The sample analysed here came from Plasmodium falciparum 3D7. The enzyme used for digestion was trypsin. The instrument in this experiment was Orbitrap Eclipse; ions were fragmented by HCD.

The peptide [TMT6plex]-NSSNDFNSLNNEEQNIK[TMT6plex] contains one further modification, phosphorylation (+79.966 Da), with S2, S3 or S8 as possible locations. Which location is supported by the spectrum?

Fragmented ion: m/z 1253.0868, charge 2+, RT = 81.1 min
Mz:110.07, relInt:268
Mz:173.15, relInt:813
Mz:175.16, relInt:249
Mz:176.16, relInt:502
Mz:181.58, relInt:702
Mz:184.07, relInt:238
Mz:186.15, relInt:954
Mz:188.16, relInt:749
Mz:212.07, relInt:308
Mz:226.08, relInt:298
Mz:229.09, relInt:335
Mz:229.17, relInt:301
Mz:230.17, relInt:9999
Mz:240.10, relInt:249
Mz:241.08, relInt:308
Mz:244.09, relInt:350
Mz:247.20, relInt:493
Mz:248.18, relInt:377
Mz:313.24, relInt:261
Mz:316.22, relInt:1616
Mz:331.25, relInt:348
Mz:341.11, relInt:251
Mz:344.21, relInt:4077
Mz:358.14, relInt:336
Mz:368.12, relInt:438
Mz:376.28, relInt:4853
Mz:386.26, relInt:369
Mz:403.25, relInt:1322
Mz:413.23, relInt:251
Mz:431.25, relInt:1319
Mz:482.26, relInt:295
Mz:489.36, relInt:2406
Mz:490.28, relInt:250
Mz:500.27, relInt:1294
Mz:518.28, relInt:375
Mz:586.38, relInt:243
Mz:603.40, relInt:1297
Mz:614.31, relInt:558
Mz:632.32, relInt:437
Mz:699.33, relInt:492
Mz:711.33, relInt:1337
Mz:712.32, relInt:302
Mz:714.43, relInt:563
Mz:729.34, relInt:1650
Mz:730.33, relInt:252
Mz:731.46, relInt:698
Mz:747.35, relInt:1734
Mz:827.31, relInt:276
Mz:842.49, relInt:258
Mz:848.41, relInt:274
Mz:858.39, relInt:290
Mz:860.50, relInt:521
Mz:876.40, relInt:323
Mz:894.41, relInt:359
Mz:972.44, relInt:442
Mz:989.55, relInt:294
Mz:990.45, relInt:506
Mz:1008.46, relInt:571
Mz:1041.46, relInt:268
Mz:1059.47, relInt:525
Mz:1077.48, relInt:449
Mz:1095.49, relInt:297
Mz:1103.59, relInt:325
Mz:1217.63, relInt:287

Compatible with b4 at 632.32, b5 at 747.35 and b7 at 1008.46: S8. Not compatible: S3. A modification at S8 accounts for b2 at 431.25, b5 at 747.35 and b7 at 1008.46, whereas one at S2 does not. With the modification at S8, the peptide reads [TMT6plex]-NSSNDFNS[Phospho]LNNEEQNIK[TMT6plex].

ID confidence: confident
Fragment matches: 230.17 (tag ion), 376.28 (y1), 344.21 (b1), 489.36 (y2), 747.35 (b5), 729.34 (b5-H2O), 316.22 (a1), 403.25 (a2), 431.25 (b2), 603.40 (y3), 500.27 (b3-H2O), 731.46 (y4), 1008.46 (b7), 714.43 (y4-NH3), 614.31 (b4-H2O), 860.50 (y5), 990.45 (b7-H2O), 1077.48 (b8-H3PO4), 632.32 (b4), 518.28 (b3), 894.41 (b6), 244.09 (internal NE), 358.14 (internal NNE), 229.09 (internal NN), 1103.59 (y7), 876.40 (b6-H2O), 226.08 (internal NE-H2O), 989.55 (y6), 1217.63 (y8), 842.49 (y5-H2O), 730.33 (b5-NH3), 413.23 (b2-H2O), 490.28 (a3), 586.38 (y3-NH3)